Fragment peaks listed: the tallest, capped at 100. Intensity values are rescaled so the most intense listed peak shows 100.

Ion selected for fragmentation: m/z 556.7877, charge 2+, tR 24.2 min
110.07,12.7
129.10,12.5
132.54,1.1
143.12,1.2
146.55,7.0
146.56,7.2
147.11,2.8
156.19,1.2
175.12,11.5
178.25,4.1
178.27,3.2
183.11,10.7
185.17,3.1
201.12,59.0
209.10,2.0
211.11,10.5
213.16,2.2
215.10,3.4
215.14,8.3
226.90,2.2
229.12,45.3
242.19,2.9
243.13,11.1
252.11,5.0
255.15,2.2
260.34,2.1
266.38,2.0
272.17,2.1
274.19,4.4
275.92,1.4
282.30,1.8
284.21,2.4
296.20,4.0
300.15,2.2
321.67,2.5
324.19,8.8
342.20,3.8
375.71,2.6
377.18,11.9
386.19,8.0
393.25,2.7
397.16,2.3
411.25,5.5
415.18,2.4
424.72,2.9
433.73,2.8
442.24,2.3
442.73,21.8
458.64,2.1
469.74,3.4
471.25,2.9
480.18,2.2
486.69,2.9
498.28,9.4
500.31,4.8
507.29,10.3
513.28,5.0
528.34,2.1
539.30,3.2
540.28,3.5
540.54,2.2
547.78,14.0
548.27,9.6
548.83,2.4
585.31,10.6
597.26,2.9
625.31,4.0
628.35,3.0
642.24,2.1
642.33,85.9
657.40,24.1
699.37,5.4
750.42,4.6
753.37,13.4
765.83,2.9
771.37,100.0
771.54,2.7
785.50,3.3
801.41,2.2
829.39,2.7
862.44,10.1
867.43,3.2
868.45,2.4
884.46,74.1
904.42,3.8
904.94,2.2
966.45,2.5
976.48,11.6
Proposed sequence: EVIEGPQNAR (prob. 99%)
Modified residues: none; Monoisotopic mass: 1111.5622 Da; Precursor error: -1.2 ppm; Intensity explained: 64%; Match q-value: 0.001; Source protein: Immunoglobulin superfamily member 5 (IGSF5, Q9NSI5); Order taken from the database: E1-V2, P6-A9
Labelled peaks:
175.12 y1
201.12 a2
211.11 b2-H2O
215.14 internal-IE-CO
229.12 b2
243.13 internal-IE
300.15 internal-IEG
321.67 y6++
324.19 b3-H2O
342.20 b3
377.18 y7-H2O++
386.19 y7++
433.73 y8-H2O++
442.73 y8++
471.25 b4
547.78 precursor-H2O++
548.27 precursor-NH3++
585.31 y5
625.31 y6-NH3
642.33 y6
771.37 y7
884.46 y8

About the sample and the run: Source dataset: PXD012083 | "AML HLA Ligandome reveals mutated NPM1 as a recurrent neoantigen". Material from Homo sapiens was analysed. Sample details: clinical group: acute myeloid leukemia; extract: HLA-bound peptides (immunoprecipitation). Protease treatment was omitted before the peptides were measured. Fragmentation by HCD.